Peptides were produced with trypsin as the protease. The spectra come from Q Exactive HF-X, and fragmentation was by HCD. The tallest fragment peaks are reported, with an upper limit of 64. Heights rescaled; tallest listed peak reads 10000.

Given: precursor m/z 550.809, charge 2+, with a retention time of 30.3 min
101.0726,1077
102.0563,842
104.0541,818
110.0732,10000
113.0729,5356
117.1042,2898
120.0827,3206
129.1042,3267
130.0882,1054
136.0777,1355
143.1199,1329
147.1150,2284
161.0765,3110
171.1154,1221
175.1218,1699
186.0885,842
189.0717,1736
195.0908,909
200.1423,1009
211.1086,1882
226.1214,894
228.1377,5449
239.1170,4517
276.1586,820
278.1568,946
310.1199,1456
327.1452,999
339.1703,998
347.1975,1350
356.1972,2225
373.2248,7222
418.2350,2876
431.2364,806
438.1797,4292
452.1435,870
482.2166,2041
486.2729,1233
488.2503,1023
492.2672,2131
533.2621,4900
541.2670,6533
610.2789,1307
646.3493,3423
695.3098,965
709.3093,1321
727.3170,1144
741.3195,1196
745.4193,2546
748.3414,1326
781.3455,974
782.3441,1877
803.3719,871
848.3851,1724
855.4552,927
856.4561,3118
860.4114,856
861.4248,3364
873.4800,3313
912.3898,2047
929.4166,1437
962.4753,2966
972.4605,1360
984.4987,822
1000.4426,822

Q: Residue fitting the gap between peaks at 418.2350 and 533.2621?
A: The gap amounts to 115.0271; the matching residue is asparagine (N) with deamidation at residue mass 115.0269.

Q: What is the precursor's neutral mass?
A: 1099.603 Da, where the mass equals 2 times (m/z − 1.00728).

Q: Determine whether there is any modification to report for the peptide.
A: Yes. Mods: deamidation on N6.

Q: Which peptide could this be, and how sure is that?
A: {"VQQVLN[Deamidated]AAEK": "99%"}

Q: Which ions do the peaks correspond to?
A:
- immonium Q, 101.0726
- immonium E, 102.0563
- y1-H2O, 129.1042
- y1-NH3, 130.0882
- y1, 147.1150
- a2, 200.1423
- b2-NH3, 211.1086
- b2, 228.1377
- y2, 276.1586
- b3-NH3, 339.1703
- y3, 347.1975
- b3, 356.1972
- y4, 418.2350
- y9-H2O^2+, 492.2672
- y5, 533.2621
- y6, 646.3493
- y7, 745.4193
- y8-NH3, 856.4561
- y8, 873.4800

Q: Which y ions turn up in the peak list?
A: y1, y2, y3, y4, y5, y6, y7 and y8.

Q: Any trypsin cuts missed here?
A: None present.